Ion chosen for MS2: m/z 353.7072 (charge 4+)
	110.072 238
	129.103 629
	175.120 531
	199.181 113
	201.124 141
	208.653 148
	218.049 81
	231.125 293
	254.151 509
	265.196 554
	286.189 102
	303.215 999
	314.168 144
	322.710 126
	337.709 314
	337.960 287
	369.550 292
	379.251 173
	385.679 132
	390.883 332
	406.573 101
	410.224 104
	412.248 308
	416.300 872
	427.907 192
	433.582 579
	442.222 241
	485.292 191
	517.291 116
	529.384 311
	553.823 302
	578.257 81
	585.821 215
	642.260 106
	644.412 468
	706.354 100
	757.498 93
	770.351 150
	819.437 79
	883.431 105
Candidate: IKHM[Oxidation]EIDIIKR (confident)
Calculated mass: 1410.8017 Da | Error: -1.4 ppm | Backbone bonds with an ion: 9 of 10 | Protein: Vacuolar protein sorting-associated protein 26B (VPS26B, Q4G0F5) | Location: 202-212 | Residues whose order the peaks leave open: M4-E5
Assigned peaks:
- 110.07: imm H
- 175.12: y1
- 208.65: y3++
- 265.20: y4++
- 286.19: y2-NH3
- 303.22: y2
- 322.71: y5++
- 337.71: prec-CH4SO++++
- 337.96: prec-CH4SO++++ 13C
- 379.25: b3
- 390.88: y9+++
- 416.30: y3
- 433.58: y10+++
- 442.22: b7++
- 485.29: y8-CH4SO++
- 517.29: y8++
- 529.38: y4
- 553.82: y9-CH4SO++
- 585.82: y9++
- 644.41: y5
- 757.50: y6
- 819.44: b7-CH4SO
- 883.43: b7

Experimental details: The analysed material came from Homo sapiens. Cleaved with trypsin. These are HCD spectra.